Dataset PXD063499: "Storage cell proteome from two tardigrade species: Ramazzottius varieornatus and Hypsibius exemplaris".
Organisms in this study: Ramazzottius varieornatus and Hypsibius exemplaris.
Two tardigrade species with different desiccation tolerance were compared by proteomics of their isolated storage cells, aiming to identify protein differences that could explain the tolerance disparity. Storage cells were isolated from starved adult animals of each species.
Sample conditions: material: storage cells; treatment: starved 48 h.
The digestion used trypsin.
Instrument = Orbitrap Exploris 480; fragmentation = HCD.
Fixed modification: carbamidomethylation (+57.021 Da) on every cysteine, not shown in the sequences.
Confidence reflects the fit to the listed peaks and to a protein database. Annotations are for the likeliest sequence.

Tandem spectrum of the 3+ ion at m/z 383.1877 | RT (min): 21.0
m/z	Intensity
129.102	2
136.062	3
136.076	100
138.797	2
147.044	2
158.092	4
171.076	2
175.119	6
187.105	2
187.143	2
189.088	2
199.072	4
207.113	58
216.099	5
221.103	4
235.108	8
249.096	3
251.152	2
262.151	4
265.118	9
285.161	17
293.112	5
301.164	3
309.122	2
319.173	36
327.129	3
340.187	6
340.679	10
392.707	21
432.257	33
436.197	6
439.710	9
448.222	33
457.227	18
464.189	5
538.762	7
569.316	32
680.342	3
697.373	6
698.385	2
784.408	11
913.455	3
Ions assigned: 175.119 [y(1)], 262.151 [y(2)], 319.173 [y(3)], 432.257 [y(4)], 569.316 [y(5)], 285.161 [y(5)++], 697.373 [y(6)], 784.408 [y(7)], 392.707 [y(7)++], 913.455 [y(8)], 457.227 [y(8)++], 538.762 [y(9)++], 235.108 [b(2)], 158.092 [y(1)-NH3], 301.164 [y(3)-H2O], 680.342 [y(6)-NH3], 340.187 [y(6)-H2O++], 340.679 [y(6)-NH3++], 448.222 [y(8)-H2O++], 207.113 [a(2)], 216.099 [int. SQ], 251.152 [int. HL], 265.118 [int. YE-CO], 293.112 [int. YE], 136.076 [immonium Y]
First choice: AYESQHLGSR
Conf.: 0.99
Not ruled out: none found
Molecular formula: C48H74N16O17 | Monoisotopic mass: 1146.5418 Da | Precursor error: -0.4 ppm | Share of listed intensity explained: 89% | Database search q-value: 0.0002 | Protein: V-type proton ATPase subunit G (RvY_10436-1, A0A1D1VCR1) | Residues: 57-66 | Taxon: Ramazzottius varieornatus | Observed mass: 1146.541 Da | Order taken from the database: none